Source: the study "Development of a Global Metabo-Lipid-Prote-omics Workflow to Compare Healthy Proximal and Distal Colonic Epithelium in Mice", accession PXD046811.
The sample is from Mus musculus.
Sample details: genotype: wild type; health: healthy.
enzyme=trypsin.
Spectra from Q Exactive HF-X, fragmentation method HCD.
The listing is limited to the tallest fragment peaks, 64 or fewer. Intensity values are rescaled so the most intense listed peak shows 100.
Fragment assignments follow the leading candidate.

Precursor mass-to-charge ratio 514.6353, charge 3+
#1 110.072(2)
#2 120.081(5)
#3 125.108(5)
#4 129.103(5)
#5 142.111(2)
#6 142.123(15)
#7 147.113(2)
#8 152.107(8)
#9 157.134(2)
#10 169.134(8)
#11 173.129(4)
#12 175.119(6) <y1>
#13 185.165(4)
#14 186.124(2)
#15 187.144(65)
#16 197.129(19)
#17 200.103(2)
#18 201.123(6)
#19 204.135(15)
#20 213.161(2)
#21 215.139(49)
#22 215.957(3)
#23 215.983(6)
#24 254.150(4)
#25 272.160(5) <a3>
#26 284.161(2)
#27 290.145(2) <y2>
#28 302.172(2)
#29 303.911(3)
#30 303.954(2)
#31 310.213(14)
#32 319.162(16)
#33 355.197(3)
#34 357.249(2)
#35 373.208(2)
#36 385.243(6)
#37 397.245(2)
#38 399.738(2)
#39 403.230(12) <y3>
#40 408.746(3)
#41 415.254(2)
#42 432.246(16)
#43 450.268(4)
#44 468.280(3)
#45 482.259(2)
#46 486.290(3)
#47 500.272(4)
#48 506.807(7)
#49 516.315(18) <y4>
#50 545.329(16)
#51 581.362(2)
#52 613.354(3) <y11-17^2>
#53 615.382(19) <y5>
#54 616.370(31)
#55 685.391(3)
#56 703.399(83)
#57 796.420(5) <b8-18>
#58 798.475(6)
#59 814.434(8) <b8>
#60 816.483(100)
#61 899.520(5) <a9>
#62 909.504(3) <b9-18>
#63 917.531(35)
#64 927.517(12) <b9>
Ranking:
* EGLKVTDAIVLLDR: 90%
Modified residues: none
Formula: C68H120N18O22
Precursor error: +1.0 ppm
Explained intensity: 14%
Bond coverage: 6 of 13
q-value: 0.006
Source protein: Uridine 5'-monophosphate synthase (Umps, P13439)
Residues: 142-155